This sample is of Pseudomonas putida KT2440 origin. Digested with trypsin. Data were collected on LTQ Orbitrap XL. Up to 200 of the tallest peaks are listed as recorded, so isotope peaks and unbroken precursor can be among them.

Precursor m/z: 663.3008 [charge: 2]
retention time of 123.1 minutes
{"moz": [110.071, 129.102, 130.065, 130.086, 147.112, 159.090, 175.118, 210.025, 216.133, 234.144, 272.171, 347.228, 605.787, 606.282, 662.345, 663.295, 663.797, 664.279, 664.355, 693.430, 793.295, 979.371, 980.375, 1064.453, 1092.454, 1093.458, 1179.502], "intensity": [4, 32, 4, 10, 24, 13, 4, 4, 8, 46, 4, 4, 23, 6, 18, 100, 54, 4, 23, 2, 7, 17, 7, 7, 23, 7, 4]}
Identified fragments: y1 +K 147.112, y2 +S 234.144, y3 +L 347.228, y10^2 605.787, b7 793.295, b8 +W 979.371, b9 +L 1092.454, y1-H2O 129.102, y1-NH3 130.086, y2-H2O 216.133, prec^2 663.295, immonium W 159.090, prec^2+i 663.797, b8+i 980.375, b9+i 1093.458
Candidates, best first:
* DGSMRDMWLSK 0.99
Modified residues: none
Chemical formula: C55H88N16O18S2
Calculated monoisotopic mass: 1324.5904 Da
Mass error: -2.5 ppm
Explained intensity: 82%
Source protein: Acetolactate synthase (ilvI, Q88DY8)
Protein positions: 560-570
Taxon: Pseudomonas putida